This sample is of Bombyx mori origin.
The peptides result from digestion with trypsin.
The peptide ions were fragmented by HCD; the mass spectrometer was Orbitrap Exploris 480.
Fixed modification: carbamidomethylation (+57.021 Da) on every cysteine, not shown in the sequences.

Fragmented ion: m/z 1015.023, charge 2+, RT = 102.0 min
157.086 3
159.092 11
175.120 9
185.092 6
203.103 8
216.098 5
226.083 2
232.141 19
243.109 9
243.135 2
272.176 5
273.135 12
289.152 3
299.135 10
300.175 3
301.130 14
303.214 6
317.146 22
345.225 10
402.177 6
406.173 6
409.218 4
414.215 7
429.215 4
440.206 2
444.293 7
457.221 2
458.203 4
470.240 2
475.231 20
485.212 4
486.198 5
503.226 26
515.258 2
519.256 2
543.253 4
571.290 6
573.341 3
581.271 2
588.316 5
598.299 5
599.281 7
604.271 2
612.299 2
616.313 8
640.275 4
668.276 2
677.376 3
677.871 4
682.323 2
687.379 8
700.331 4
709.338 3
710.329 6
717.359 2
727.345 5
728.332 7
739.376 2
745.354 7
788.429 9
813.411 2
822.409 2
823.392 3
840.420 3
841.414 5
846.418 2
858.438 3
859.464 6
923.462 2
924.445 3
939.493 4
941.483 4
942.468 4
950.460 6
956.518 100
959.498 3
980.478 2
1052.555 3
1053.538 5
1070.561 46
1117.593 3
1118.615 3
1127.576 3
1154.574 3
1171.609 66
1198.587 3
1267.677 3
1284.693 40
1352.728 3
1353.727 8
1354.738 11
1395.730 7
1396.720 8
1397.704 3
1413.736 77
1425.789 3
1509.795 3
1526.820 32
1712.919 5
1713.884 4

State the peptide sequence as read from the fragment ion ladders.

The precursor has m/z 1015.023 and charge 2+, which gives a neutral mass of 2028.031 Da.

y series, read from the C-terminus, beginning at water plus a proton (19.018):
y1 175.120: +156.102 = R
y2 232.141: +57.021 = G
y3 345.225: +113.084 = L/I
y4 444.293: +99.068 = V
y5 573.341: +129.048 = E
y6 687.379: +114.038 = N
y7 788.429: +101.050 = T
y8 859.464: +71.035 = A
y9 956.518: +97.054 = P
y10 1070.561: +114.043 = N
y11 1171.609: +101.048 = T
y12 1284.693: +113.084 = L/I
y13 1413.736: +129.043 = E
y14 1526.820: +113.084 = L/I
Last y -> MH+ (whole peptide): 502.22 = an unresolved gap

b series, read from the N-terminus, starting from a proton (1.007):
b2 203.103: +202.096 = a gap that fits A + M, or T + T (order open)
b3 317.146: +114.043 = N
b4 503.226: +186.080 = W
b5 616.313: +113.087 = L/I
b6 745.354: +129.041 = E
b7 858.438: +113.084 = L/I

Reading, N- to C-terminus: (202.096 Da)NWLELTNPATNEVLGR (unresolved stretches are given as masses). Any L could be I.

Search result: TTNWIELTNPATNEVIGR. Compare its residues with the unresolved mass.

202.096: TT, 202.095 by calculation
Total: 2028.028 Da calculated, 2028.031 Da from the precursor.

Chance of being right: 0.99
Explained peaks: 956.518: y9+, 1413.736: y13+, 1171.609: y11+, 1070.561: y10+, 1284.693: y12+, 1526.820: y14+, 503.226: b4+, 317.146: b3+, 475.231: a4+, 232.141: y2+, 301.130: NW internal, 273.135: NW-CO internal, 159.092: immonium W, 299.135: b3-H2O+, 345.225: y3+, 175.120: y1+, 788.429: y7+, 1396.720: y13-NH3+, 616.313: b5+, 687.379: y6+, 203.103: b2+, 599.281: b5-NH3+, 414.215: NWI internal, 745.354: b6+, 728.332: b6-NH3+, 1395.730: y13-H2O+, 444.293: y4+, 859.464: y8+, 185.092: b2-H2O+, 402.177: TNW internal, 1053.538: y10-NH3+, 727.345: b6-H2O+, 486.198: b4-NH3+, 841.414: b7-NH3+, 588.316: a5+, 598.299: b5-H2O+, 216.098: TN internal, 543.253: NWIE internal, 429.215: WIE internal, 939.493: y9-NH3+, 942.468: b8-NH3+, 485.212: b4-H2O+, 941.483: b8-H2O+, 1052.555: y10-H2O+, 1267.677: y12-NH3+, 573.341: y5+, 1154.574: y11-NH3+, 840.420: b7-H2O+, 858.438: b7+, 1509.795: y14-NH3+, 289.152: a3+, 612.299: PATNEV internal, 243.135: IE internal, 717.359: a6+